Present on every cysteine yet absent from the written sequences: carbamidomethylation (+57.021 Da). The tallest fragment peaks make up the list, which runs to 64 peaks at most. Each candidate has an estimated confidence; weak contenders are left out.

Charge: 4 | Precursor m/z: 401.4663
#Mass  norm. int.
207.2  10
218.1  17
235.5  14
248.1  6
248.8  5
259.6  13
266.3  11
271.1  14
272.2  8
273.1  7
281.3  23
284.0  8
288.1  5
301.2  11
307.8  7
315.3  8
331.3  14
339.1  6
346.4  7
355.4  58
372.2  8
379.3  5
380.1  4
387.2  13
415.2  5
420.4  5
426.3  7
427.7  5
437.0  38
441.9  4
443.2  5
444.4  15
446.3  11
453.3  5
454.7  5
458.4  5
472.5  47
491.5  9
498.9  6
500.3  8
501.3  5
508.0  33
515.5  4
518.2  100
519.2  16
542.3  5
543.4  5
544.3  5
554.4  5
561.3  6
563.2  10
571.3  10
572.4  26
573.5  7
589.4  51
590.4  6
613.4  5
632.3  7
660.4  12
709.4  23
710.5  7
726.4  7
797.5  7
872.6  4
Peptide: MRDDAAAYHKLLAK (very high)
Formula: C70H115N21O20S
Calculated monoisotopic mass: 1601.8348 Da
Mass error: +0.8 ppm
Explained intensity: 65%
Bond coverage: 11 of 13
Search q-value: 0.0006
Precursor neutral mass: 1601.836 Da
Residues the ladder does not order: A13-K14
Ion assignments: {"y2": 218.1, "b4^2": 259.6, "b2-17": 271.1, "b2": 288.1, "y3": 331.3, "y6^2": 355.4, "y7^2": 437.0, "y4": 444.4, "y8^2": 472.5, "y13^3": 491.5, "b4-18": 500.3, "y9^2": 508.0, "b4": 518.2, "b4 13C": 519.2, "y5-18": 554.4, "b5-18 or b10-18^2": 571.3, "y5": 572.4, "y5 13C": 573.5, "b5": 589.4, "b5 13C": 590.4, "b6": 660.4, "y6": 709.4, "y6 13C": 710.5, "y7": 872.6}

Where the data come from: The material is from Caenorhabditis elegans. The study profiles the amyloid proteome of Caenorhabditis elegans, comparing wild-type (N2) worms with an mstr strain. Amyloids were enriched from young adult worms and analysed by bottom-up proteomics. Sample conditions: strain: N2; genotype: wild type; material: whole worms; time: young adult; extract: amyloid enrichment (water-recovered, NaCl-precipitated insoluble fraction). The digest was prepared with trypsin. Precursors were fragmented using HCD; instrument: Orbitrap Fusion Lumos. MS2 resolution: low (0.5 m/z tolerance).